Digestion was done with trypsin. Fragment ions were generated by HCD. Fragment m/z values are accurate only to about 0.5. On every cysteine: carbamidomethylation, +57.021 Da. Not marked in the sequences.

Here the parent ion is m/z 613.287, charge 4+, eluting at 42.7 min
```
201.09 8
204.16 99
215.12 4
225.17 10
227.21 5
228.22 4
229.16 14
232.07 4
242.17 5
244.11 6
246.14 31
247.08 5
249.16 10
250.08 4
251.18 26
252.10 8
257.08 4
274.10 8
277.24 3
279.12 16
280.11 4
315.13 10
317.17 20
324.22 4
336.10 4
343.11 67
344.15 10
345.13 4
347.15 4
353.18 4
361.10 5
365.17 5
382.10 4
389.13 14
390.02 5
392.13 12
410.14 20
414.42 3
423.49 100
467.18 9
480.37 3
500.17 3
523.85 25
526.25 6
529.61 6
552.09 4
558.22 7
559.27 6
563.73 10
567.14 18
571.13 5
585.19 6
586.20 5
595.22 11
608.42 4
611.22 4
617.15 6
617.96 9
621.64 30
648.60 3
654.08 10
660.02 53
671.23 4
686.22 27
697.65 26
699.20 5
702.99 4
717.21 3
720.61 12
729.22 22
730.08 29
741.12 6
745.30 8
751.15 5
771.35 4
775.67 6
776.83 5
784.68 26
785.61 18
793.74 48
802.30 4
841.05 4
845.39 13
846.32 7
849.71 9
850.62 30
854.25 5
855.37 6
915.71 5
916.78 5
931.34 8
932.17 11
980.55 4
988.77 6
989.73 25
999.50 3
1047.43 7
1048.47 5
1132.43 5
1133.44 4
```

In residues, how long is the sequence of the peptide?
Its length is 20 residues.

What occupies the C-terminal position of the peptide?
K (lysine).

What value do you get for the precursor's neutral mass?
M = (m/z − 1.00728) × 4 = 2449.119 Da.

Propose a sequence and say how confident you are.
EACLDYIQSHWSDMRPNSLK
Match confidence: almost certain
Other possibilities: nothing close

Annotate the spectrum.
423.49 -> y7++, 343.11 -> b3-H2O, 660.02 -> y16+++, 793.74 -> y13++, 621.64 -> y15+++, 686.22 -> y11++, 729.22 -> y12++, 567.14 -> y14+++, 845.39 -> y7, 201.09 -> b2, 1047.43 -> y9, 558.22 -> y5, 846.32 -> y7 isotope, 1048.47 -> y9 isotope, 361.10 -> b3, 347.15 -> y3

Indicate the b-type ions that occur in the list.
b2 and b3.